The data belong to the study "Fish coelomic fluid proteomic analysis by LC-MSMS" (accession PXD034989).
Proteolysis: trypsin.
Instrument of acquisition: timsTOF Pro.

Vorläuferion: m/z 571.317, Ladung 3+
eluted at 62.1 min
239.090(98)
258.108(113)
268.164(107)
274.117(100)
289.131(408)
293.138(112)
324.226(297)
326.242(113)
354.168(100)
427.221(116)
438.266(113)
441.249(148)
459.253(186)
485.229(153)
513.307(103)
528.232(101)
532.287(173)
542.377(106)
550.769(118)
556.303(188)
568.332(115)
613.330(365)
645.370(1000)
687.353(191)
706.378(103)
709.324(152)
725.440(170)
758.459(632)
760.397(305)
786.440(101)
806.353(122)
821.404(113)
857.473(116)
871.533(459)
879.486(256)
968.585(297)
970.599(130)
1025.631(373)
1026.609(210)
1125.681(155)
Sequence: DTNSGLVGPLLIC[Carbamidomethyl]KPK
Conf.: very likely
Other contenders: none
Mods: carbamidomethylation on C13
Elemental formula: C75H130N20O23S
Monoisotopic mass: 1710.9338 Da
Bond coverage: 6 of 15
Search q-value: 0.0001
Measured neutral mass: 1710.929 Da
Ion assignments:
239.090(98) <unknown>
258.108(113) <unknown>
268.164(107) <internal GPL>
274.117(100) <unknown>
289.131(408) <unknown>
293.138(112) <unknown>
324.226(297) <internal PLL>
326.242(113) <unknown>
354.168(100) <unknown>
427.221(116) <unknown>
438.266(113) <unknown>
441.249(148) <unknown>
459.253(186) <unknown>
485.229(153) <unknown>
513.307(103) <y9^2>
528.232(101) <unknown>
532.287(173) <y4>
542.377(106) <unknown>
550.769(118) <unknown>
556.303(188) <unknown>
568.332(115) <unknown>
613.330(365) <unknown>
645.370(1000) <y5>
687.353(191) <unknown>
706.378(103) <unknown>
709.324(152) <unknown>
725.440(170) <unknown>
758.459(632) <y6>
760.397(305) <unknown>
786.440(101) <unknown>
806.353(122) <unknown>
821.404(113) <unknown>
857.473(116) <unknown>
871.533(459) <y7>
879.486(256) <unknown>
968.585(297) <y8>
970.599(130) <unknown>
1025.631(373) <y9>
1026.609(210) <unknown>
1125.681(155) <unknown>